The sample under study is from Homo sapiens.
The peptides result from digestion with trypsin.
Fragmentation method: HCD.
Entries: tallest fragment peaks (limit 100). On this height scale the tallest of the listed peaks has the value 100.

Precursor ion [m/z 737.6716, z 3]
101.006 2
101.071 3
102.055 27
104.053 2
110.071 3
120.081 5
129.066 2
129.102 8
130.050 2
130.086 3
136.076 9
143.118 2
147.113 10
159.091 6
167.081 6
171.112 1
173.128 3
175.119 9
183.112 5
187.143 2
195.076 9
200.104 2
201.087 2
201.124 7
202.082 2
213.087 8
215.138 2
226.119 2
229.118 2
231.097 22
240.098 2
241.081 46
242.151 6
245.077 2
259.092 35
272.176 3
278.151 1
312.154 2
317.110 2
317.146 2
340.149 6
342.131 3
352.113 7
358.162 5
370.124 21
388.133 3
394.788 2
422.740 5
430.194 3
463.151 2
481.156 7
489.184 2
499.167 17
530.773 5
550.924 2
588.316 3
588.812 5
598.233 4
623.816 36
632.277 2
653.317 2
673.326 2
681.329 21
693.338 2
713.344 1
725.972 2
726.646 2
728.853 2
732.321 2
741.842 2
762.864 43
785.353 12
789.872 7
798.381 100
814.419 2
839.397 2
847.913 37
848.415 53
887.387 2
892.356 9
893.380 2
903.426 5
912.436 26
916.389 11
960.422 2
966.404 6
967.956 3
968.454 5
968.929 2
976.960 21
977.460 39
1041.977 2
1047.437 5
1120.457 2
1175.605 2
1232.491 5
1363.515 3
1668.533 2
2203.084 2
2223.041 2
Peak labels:
175.12,y1 +R
422.74,y7²⁺
530.77,y9²⁺ +SE
623.82,y10²⁺ +W
681.33,y11²⁺ +D
762.86,y12²⁺ +Y
798.38,y13²⁺ +A
847.91,y14²⁺ +V
912.44,y15²⁺ +E
976.96,y16²⁺ +E
259.09,b2 +EE
388.13,b3 +E
789.87,y13-NH3²⁺
839.40,y14-NH3²⁺
903.43,y15-H2O²⁺
967.96,y16-H2O²⁺
968.45,y16-NH3²⁺
241.08,b2-H2O
370.12,b3-H2O
499.17,b4-H2O
598.23,b5-H2O
102.06,a1
231.10,a2
143.12,internal VA-CO
171.11,internal VA
201.12,internal EV-CO
229.12,internal EV
340.15,internal EEV-H2O
358.16,internal EEV
136.08,immonium Y
159.09,immonium W
848.42,y14²⁺ iso1
977.46,y16²⁺ iso1
Ranked matches:
  EEEEVAYDWSERNTNIAR (confidence 99%)
Chemical formula: C93H139N27O36; Calculated mass: 2209.9876 Da; Mass error: +2.4 ppm; Explained intensity: 74%; Source protein: Dystonin (DST, Q03001); Position in protein: 719-736; Protein's organism: Homo sapiens; Measured neutral mass: 2209.993 Da